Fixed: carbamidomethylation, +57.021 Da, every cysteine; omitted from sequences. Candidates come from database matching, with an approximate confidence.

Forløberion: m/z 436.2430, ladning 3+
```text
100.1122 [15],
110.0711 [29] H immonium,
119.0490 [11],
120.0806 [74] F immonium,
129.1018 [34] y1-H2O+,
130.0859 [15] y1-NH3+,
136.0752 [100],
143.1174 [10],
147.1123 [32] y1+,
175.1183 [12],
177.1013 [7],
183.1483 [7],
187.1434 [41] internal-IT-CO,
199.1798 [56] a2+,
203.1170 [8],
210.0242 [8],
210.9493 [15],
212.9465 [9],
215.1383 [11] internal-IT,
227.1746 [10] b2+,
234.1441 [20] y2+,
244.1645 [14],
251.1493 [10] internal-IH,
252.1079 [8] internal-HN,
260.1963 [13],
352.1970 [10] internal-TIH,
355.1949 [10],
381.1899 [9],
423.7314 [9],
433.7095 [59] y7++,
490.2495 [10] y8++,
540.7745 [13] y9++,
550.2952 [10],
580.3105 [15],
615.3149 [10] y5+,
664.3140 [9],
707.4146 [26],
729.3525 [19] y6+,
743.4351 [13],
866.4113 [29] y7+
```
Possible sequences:
1. LITIHNSFFSK | 99%
Mods: none
Intensity explained: 60%
Cleavages seen: 7 of 10
From protein: Putative RNaseIII (DrnA, Q95ZG5)
Residues: 649-659
Organism: Dictyostelium discoideum
Neutral mass: 1305.707 Da

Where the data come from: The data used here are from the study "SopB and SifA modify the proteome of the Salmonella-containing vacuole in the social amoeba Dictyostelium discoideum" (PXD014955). The study's record names Dictyostelium discoideum and Salmonella enterica subsp. enterica serovar Typhimurium str. 14028S. Enzyme: trypsin. Acquisition details: instrument Q Exactive, fragmentation HCD.